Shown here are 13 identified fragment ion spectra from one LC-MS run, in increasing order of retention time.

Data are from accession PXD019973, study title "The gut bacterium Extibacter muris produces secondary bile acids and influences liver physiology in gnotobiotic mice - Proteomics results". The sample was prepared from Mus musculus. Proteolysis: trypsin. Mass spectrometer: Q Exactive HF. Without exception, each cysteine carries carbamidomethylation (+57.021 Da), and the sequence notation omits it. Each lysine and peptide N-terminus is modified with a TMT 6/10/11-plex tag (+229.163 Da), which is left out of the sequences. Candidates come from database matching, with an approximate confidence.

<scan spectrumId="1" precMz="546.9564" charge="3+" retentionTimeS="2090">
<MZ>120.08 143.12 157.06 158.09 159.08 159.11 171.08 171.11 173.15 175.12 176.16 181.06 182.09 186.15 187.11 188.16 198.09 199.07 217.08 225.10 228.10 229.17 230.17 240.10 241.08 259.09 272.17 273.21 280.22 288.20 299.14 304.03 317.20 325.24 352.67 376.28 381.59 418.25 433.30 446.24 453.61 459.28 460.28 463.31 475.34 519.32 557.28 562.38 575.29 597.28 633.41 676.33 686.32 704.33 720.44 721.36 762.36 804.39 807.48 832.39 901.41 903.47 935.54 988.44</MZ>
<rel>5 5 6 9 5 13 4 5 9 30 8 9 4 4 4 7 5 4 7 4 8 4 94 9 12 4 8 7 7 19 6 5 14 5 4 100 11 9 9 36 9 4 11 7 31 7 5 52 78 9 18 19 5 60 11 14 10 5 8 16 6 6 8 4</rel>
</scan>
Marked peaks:
- 376.28: y1 +K
- 475.34: y2 +V
- 562.38: y3 +S
- 633.41: y4 +A
- 720.44: y5 +S
- 807.48: y6 +S
- 935.54: y7 +Q
- 317.20: b1 +S
- 446.24: b2 +E
- 575.29: b3 +E
- 704.33: b4 +E
- 832.39: b5 +Q
- 557.28: b3-H2O
- 686.32: b4-H2O
- 901.41: b6-H2O
- 988.44: b7-H2O
- 418.25: a2
- 676.33: a4
- 804.39: a5
- 159.08: internal SA
- 159.11: internal SV-CO
- 187.11: internal SV
- 241.08: internal EE-H2O
- 259.09: internal EE
- 230.17: intact tag
Shortlist:
- SEEEQSSASVK | almost certain
Matched intensity: 67%; Organism: Mus musculus; Order not fixed by the main ion series: none

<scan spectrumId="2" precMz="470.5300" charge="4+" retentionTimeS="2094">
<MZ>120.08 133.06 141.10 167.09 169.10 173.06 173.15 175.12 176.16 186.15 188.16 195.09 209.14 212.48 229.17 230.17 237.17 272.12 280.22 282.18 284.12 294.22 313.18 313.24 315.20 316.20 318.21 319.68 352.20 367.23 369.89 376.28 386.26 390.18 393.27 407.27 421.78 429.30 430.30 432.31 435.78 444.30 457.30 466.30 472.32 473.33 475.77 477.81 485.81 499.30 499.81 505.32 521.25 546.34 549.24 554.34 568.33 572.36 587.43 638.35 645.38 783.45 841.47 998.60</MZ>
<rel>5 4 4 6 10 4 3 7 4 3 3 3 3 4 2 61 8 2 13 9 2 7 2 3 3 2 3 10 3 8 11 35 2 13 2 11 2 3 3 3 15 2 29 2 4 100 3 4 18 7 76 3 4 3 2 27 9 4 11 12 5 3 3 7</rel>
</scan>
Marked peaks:
- 376.28: y1 +K
- 473.33: y2 +P
- 237.17: y2++
- 645.38: y4 +GD
- 587.43: b1 +K
- 294.22: b1++
- 407.27: b3++ +PE
- 435.78: b4++ +G
- 998.60: b6 +AG
- 499.81: b6++
- 568.33: b7++ +H
- 167.09: internal GH-CO
- 173.06: internal GD
- 195.09: internal GH
- 272.12: internal VGD
- 284.12: internal PEG
- 549.24: internal PEGAGH
- 230.17: intact tag
Shortlist:
- KPEGAGHVGDPK | almost certain
Matched intensity: 57%; Order not fixed by the main ion series: P2-E3, A5-G6, G9-D10

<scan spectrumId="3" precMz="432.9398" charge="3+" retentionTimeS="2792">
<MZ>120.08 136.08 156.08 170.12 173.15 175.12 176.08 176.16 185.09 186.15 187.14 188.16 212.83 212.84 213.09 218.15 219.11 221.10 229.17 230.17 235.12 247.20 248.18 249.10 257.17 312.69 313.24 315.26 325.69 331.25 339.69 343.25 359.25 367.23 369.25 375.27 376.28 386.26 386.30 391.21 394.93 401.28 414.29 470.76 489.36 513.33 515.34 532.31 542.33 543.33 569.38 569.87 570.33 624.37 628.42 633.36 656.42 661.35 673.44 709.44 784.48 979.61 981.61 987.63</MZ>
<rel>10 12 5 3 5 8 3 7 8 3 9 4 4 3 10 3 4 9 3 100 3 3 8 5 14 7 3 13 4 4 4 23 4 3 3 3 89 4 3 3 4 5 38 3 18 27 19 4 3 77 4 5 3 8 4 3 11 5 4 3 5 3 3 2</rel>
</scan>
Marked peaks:
- 376.28: y1 +K
- 513.33: y2 +H
- 257.17: y2++
- 343.25: b1 +I
- 414.29: b2 +A
- 543.33: b3 +E
- 656.42: b4 +L
- 784.48: b5 +Q
- 359.25: y1-NH3
- 624.37: y3-NH3
- 312.69: y3-NH3++
- 315.26: a1
- 386.30: a2
- 515.34: a3
- 628.42: a4
- 230.17: intact tag
Shortlist:
- IAELQHK | almost certain
Matched intensity: 65%; Organism: Mus musculus; Order not fixed by the main ion series: none

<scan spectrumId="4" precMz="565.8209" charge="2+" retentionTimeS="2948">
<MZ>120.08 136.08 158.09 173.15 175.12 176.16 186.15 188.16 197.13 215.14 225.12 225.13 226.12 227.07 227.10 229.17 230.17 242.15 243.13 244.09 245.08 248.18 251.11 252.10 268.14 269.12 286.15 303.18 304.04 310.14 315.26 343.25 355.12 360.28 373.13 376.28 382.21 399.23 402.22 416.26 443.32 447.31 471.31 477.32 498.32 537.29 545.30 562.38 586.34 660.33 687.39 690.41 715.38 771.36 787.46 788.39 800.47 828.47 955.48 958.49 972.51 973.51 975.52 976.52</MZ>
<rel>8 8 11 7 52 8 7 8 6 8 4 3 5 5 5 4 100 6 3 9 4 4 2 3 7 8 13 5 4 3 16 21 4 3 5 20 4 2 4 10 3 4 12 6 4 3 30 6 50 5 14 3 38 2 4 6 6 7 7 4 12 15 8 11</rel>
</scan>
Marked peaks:
- 175.12: y1 +R
- 303.18: y2 +Q
- 416.26: y3 +L
- 545.30: y4 +E
- 660.33: y5 +D
- 788.39: y6 +Q
- 343.25: b1 +L
- 471.31: b2 +Q
- 586.34: b3 +D
- 715.38: b4 +E
- 828.47: b5 +L
- 158.09: y1-NH3
- 286.15: y2-NH3
- 399.23: y3-NH3
- 771.36: y6-NH3
- 315.26: a1
- 443.32: a2
- 687.39: a4
- 800.47: a5
- 215.14: internal EL-CO
- 225.12: internal EL-H2O
- 227.07: internal DE-H2O
- 242.15: internal LQ
- 243.13: internal EL
- 244.09: internal QD
- 245.08: internal DE
- 355.12: internal QDE-H2O
- 373.13: internal QDE
- 230.17: intact tag
Shortlist:
- LQDELQR | almost certain
Matched intensity: 67%; Organism: Mus musculus; Order not fixed by the main ion series: none

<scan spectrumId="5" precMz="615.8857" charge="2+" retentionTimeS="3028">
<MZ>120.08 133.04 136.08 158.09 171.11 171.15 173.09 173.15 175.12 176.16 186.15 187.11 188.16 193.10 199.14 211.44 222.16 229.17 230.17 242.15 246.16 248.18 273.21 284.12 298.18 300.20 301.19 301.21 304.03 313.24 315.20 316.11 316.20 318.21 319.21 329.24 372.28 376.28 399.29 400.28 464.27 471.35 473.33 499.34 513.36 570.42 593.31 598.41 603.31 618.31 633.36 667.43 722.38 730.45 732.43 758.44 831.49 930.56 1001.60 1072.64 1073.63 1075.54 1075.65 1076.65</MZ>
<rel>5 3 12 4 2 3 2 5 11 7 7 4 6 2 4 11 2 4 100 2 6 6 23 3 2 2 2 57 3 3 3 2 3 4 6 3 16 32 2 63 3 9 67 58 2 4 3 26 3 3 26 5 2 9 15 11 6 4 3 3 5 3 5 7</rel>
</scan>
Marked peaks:
- 376.28: y1 +K
- 473.33: y2 +P
- 633.36: y3 +C
- 732.43: y4 +V
- 831.49: y5 +V
- 930.56: y6 +V
- 301.21: b1 +A
- 400.28: b2 +V
- 499.34: b3 +V
- 598.41: b4 +V
- 758.44: b5 +C
- 273.21: a1
- 372.28: a2
- 471.35: a3
- 570.42: a4
- 730.45: a5
- 171.15: internal VV-CO
- 199.14: internal VV
- 133.04: C(cam) immonium
- 230.17: intact tag
Shortlist:
- AVVVCPK | almost certain
Matched intensity: 74%; Organism: Mus musculus; Order not fixed by the main ion series: none

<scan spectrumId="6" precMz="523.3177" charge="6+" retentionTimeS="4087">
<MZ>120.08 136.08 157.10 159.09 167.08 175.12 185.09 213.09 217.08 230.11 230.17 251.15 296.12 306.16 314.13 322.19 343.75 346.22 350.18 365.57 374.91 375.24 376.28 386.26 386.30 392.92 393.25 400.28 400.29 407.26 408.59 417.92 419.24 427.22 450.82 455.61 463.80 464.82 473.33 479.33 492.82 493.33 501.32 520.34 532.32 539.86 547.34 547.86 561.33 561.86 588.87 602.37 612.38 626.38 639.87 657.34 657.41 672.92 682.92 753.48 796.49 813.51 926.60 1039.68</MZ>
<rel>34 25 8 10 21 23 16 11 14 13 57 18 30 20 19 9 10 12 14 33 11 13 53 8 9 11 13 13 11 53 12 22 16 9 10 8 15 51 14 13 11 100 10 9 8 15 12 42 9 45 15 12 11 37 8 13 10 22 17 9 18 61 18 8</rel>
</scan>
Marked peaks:
- 175.12: y1 +R
- 813.51: y5
- 407.26: y5++
- 926.60: y6 +L
- 463.80: y6++
- 1039.68: y7 +L
- 520.34: y7++
- 588.87: y8++ +H
- 392.92: y8+++
- 672.92: y10++ +PA
- 343.75: b2++ +VK
- 400.29: b3++ +L
- 464.82: b4++ +E
- 493.33: b5++ +G
- 561.86: b6++ +H
- 374.91: b6+++
- 626.38: b7++ +E
- 417.92: b7+++
- 682.92: b8++ +L
- 455.61: b8+++
- 796.49: y5-NH3
- 157.10: internal PS-CO
- 167.08: internal PS-H2O
- 185.09: internal PS
- 217.08: internal SE
- 251.15: internal HL
- 296.12: internal PSE-H2O
- 306.16: internal PAH
- 314.13: internal PSE
- 322.19: internal AHL
- 419.24: internal LPAH
- 427.22: internal ELPS
- 532.32: internal PAHLL
- 657.41: internal KLEG
- 230.17: intact tag
- 375.24: b6+++ isotope
- 393.25: y8+++ isotope
Shortlist:
- VKLEGHELPSELPAHLLPPSKR | almost certain
Matched intensity: 66%; Organism: Mus musculus; Order not fixed by the main ion series: V1-K2, P9-L12, P13-A14, P18-K21

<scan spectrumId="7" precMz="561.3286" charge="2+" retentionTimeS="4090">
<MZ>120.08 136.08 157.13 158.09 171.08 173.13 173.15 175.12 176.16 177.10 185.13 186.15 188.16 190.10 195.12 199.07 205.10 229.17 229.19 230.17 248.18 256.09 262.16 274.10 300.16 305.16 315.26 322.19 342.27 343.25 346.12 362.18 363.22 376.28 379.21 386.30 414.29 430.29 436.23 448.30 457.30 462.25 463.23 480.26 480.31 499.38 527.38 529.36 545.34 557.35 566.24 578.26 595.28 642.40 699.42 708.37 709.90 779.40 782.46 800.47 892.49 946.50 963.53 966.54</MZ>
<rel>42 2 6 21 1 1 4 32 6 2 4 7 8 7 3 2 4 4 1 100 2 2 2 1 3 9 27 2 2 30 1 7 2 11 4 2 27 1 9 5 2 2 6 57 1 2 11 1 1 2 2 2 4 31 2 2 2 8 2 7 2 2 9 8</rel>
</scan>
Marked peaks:
- 175.12: y1 +R
- 322.19: y2 +F
- 379.21: y3 +G
- 480.26: y4 +T
- 595.28: y5 +D
- 708.37: y6 +I
- 779.40: y7 +A
- 343.25: b1 +I
- 414.29: b2 +A
- 527.38: b3 +I
- 642.40: b4 +D
- 800.47: b6 +TG
- 158.09: y1-NH3
- 305.16: y2-NH3
- 362.18: y3-NH3
- 462.25: y4-H2O
- 463.23: y4-NH3
- 578.26: y5-NH3
- 782.46: b6-H2O
- 315.26: a1
- 386.30: a2
- 499.38: a3
- 157.13: internal AI-CO
- 177.10: internal GF-CO
- 185.13: internal AI
- 205.10: internal GF
- 256.09: internal DTG-H2O
- 274.10: internal DTG
- 300.16: internal AID
- 120.08: F immonium
- 230.17: intact tag
Shortlist:
- IAIDTGFR | almost certain
Matched intensity: 80%; Organism: Mus musculus; Order not fixed by the main ion series: none

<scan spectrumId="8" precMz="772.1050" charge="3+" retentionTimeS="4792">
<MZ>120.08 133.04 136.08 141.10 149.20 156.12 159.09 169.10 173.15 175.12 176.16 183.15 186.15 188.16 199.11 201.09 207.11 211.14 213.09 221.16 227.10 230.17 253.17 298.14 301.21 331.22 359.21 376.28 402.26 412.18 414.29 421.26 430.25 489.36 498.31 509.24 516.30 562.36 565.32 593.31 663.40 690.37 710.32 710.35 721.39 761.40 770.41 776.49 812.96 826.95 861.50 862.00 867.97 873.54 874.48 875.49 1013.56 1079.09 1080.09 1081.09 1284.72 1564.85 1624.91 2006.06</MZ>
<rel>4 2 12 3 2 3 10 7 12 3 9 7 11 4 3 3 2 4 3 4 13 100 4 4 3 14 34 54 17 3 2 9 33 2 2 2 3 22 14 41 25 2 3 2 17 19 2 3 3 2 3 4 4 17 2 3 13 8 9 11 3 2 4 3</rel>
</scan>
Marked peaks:
- 376.28: y1 +K
- 562.36: y2 +W
- 663.40: y3 +T
- 776.49: y4 +L
- 873.54: y5 +P
- 1284.72: y9
- 861.50: y13++
- 359.21: b1 +E
- 430.25: b2 +A
- 593.31: b3 +Y
- 690.37: b4 +P
- 761.40: b5 +A
- 874.48: b6 +L
- 721.39: b11++
- 1013.56: b7-NH3
- 867.97: b14-H2O++
- 331.22: a1
- 402.26: a2
- 565.32: a3
- 141.10: internal PA-CO
- 169.10: internal PA
- 183.15: internal PL-CO
- 199.11: internal PE-CO
- 201.09: internal EA
- 211.14: internal PL
- 227.10: internal PE
- 298.14: internal PEA
- 412.18: internal PEAN
- 509.24: internal PEANP
- 136.08: Y immonium
- 159.09: W immonium
- 230.17: intact tag
- 862.00: y13++ isotope
Shortlist:
- EAYPALRPEANPLTWK | almost certain
Matched intensity: 79%; Organism: Mus musculus; Order not fixed by the main ion series: P8-N11

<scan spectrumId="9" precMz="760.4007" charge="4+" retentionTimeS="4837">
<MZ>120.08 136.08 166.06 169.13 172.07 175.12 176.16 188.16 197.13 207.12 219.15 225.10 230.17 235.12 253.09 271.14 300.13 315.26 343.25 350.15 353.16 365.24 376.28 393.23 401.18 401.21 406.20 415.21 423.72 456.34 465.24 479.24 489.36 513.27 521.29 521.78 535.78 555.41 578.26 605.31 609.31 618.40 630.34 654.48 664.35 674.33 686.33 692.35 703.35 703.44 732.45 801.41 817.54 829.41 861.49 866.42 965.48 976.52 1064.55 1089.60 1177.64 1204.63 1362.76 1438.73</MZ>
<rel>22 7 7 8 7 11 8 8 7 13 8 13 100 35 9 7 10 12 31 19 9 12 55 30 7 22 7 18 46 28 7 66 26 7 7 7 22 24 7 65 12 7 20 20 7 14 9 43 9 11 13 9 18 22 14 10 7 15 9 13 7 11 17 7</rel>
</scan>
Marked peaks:
- 376.28: y1 +K
- 489.36: y2 +L
- 618.40: y3 +E
- 732.45: y4 +N
- 861.49: y5 +E
- 976.52: y6 +D
- 1089.60: y7 +I
- 1204.63: y8 +D
- 1438.73: y10 +PH
- 393.23: b1 +Y
- 605.31: b3 +PD
- 692.35: b4 +S
- 829.41: b5 +H
- 415.21: b5++
- 479.24: b6++ +Q
- 535.78: b7++ +L
- 609.31: b8++ +F
- 674.33: b4-H2O
- 406.20: b5-H2O++
- 365.24: a1
- 664.35: a4
- 801.41: a5
- 172.07: internal GN
- 207.12: internal PH-CO
- 225.10: internal SH
- 235.12: internal PH
- 253.09: internal HD
- 271.14: internal VGN
- 350.15: internal PHD
- 353.16: internal SHQ
- 578.26: internal PHDID
- 120.08: F immonium
- 136.08: Y immonium
- 230.17: intact tag
Shortlist:
- YPDSHQLFVGNLPHDIDENELK | highly likely
Matched intensity: 65%; Organism: Mus musculus; Order not fixed by the main ion series: P2-D3, V9-L12, P13-H14

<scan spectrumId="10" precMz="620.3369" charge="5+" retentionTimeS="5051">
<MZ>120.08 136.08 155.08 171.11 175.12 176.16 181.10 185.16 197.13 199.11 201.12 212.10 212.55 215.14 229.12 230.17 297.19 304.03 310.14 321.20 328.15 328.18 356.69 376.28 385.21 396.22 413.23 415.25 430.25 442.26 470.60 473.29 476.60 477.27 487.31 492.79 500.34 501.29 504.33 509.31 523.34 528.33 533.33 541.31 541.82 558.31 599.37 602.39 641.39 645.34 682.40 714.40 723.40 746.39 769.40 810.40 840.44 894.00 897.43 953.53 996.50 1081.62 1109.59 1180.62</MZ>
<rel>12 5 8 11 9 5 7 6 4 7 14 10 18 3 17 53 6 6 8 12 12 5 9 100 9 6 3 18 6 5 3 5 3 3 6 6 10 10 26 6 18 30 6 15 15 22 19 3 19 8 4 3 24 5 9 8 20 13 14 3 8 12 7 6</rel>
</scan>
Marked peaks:
- 175.12: y1 +R
- 413.23: y3 +TH
- 810.40: y6 +PYH
- 897.43: y7 +S
- 996.50: y8 +V
- 1109.59: y9 +L
- 1180.62: y10 +A
- 430.25: b2 +EA
- 501.29: b3 +A
- 558.31: b4 +G
- 769.40: b7 +PGG
- 840.44: b8 +A
- 953.53: b9 +L
- 473.29: a3
- 136.08: Y immonium
- 230.17: intact tag
Shortlist:
- EAAGPGGALVELTPTPGGLALVSPYHTHR | highly likely
Matched intensity: 25%; Organism: Mus musculus; Order not fixed by the main ion series: E1-A2, P5-G7, V10-L19, P24-H26, T27-H28

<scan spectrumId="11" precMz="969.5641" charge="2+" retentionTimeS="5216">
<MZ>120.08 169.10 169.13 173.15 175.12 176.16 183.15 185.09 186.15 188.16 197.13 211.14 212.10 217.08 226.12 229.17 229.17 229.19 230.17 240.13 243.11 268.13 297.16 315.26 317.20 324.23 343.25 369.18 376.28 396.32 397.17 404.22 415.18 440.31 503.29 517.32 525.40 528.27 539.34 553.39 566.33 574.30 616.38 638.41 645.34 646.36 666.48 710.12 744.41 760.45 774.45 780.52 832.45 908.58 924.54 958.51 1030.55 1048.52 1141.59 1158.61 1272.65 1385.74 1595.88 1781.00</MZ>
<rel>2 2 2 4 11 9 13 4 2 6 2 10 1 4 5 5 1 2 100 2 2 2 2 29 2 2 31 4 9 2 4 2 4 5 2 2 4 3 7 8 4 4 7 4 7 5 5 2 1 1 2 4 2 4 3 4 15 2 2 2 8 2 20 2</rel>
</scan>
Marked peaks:
- 175.12: y1 +R
- 404.22: y4 +ASA
- 503.29: y5 +V
- 616.38: y6 +I
- 832.45: y8 +SE
- 1030.55: y10 +PT
- 1158.61: y11 +Q
- 1272.65: y12 +N
- 1385.74: y13 +L
- 1595.88: y15 +PI
- 343.25: b1 +L
- 440.31: b2 +P
- 553.39: b3 +I
- 666.48: b4 +L
- 780.52: b5 +N
- 908.58: b6 +Q
- 1141.59: y11-NH3
- 315.26: a1
- 525.40: a3
- 324.23: internal PIL
- 415.18: internal PTSE
- 528.27: internal PTSEI
- 566.33: internal PILNQ
- 230.17: intact tag
Shortlist:
- LPILNQPTSEIVASAR | almost certain
Matched intensity: 65%; Organism: Mus musculus; Order not fixed by the main ion series: P7-T8, S9-E10, A13-A15

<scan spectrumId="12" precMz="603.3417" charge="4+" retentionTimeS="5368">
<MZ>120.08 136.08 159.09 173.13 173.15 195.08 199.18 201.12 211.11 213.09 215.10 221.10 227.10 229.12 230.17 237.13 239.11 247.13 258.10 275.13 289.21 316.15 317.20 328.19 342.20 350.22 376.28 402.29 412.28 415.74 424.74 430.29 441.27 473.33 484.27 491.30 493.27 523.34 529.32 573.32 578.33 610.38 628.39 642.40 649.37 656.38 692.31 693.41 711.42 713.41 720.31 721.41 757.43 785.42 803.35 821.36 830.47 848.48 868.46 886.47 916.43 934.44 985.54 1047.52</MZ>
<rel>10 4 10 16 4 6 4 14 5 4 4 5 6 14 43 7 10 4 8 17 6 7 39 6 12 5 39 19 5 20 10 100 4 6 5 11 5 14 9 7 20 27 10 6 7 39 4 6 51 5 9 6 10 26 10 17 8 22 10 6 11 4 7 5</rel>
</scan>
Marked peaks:
- 376.28: y1 +K
- 523.34: y2 +F
- 610.38: y3 +S
- 711.42: y4 +T
- 848.48: y5 +H
- 424.74: y5++
- 493.27: y6++ +H
- 713.41: y10++
- 317.20: b1 +S
- 430.29: b2 +L
- 656.38: b4 +PE
- 785.42: b5 +E
- 886.47: b6 +T
- 985.54: b7 +V
- 693.41: y4-H2O
- 830.47: y5-H2O
- 415.74: y5-H2O++
- 484.27: y6-H2O++
- 412.28: b2-H2O
- 868.46: b6-H2O
- 289.21: a1
- 402.29: a2
- 628.39: a4
- 757.43: a5
- 173.13: internal TV-CO
- 201.12: internal TV
- 215.10: internal VD
- 221.10: internal HT-H2O
- 227.10: internal PE
- 229.12: internal DL
- 237.13: internal VH
- 239.11: internal HT
- 247.13: internal HH-CO
- 275.13: internal HH
- 316.15: internal TVD
- 328.19: internal VDL
- 342.20: internal DLI
- 350.22: internal IVH
- 441.27: internal VDLI
- 120.08: F immonium
- 230.17: intact tag
Shortlist:
- SLPEETVDLIVHHTSFK | almost certain
Matched intensity: 79%; Order not fixed by the main ion series: P3-E4, D8-V11

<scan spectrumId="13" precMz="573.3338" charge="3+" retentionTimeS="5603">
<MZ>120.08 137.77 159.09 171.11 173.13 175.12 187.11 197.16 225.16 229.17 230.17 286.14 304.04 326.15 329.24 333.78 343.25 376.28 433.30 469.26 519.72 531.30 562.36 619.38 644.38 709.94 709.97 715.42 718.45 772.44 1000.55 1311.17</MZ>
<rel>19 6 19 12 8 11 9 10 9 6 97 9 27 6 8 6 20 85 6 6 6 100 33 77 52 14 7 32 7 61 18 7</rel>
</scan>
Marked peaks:
- 376.28: y1 +K
- 562.36: y2 +W
- 619.38: y3 +G
- 718.45: y4 +V
- 329.24: b1 +V
- 531.30: b3 +SD
- 644.38: b4 +L
- 715.42: b5 +A
- 772.44: b6 +G
- 1000.55: b8 +LD
- 171.11: internal GL
- 286.14: internal GLD
- 159.09: W immonium
- 230.17: intact tag
Shortlist:
- VSDLAGLDVGWK | almost certain
Matched intensity: 77%; Organism: Mus musculus; Order not fixed by the main ion series: S2-D3, L7-D8